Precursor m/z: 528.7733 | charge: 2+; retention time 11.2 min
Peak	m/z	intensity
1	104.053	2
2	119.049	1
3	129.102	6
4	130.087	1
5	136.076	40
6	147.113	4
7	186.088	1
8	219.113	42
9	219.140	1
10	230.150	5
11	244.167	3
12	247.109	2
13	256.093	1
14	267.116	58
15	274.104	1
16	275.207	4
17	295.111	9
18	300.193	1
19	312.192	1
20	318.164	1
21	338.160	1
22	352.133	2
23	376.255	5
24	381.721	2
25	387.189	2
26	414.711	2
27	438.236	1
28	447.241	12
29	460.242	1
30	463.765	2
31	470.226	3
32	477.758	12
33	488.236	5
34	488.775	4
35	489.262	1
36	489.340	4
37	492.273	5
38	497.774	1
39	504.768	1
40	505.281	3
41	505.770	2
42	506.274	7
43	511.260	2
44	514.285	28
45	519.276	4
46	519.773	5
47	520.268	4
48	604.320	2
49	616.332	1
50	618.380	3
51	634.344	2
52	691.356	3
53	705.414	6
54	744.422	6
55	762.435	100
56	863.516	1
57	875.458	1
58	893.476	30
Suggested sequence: YMGSELTKK
P(correct): 0.99
Molecular formula: C46H77N11O15S
Precursor error: -0.1 ppm
Backbone bonds with an ion: 8 of 8
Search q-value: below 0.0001
Order taken from the database: none
Matched peaks: 104.053 is imm(M) | 129.102 is y1-H2O | 130.087 is y1-NH3 | 136.076 is imm(Y) | 147.113 is y1 | 230.150 is int. TK | 256.093 is int. GSE-H2O | 267.116 is a2 | 274.104 is int. GSE | 275.207 is y2 | 295.111 is b2 | 352.133 is b3 | 376.255 is y3 | 381.721 is y7^2+ | 387.189 is int. GSEL | 438.236 is y8-H2O^2+ | 447.241 is y8^2+ | 489.340 is y4 | 519.773 is parent-H2O^2+ | 618.380 is y5 | 705.414 is y6 | 744.422 is y7-H2O | 762.435 is y7 | 875.458 is y8-H2O | 893.476 is y8

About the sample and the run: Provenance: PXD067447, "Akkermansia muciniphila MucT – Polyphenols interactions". The biological material was derived from Akkermansia muciniphila ATCC BAA-835. Recorded for this sample: strain: MucT (ATCC BAA-835); material: cells; medium: basal medium; treatment: vehicle control; time: 12 h. Enzymatic digestion was performed using trypsin. Measured on Orbitrap Exploris 480 (HCD).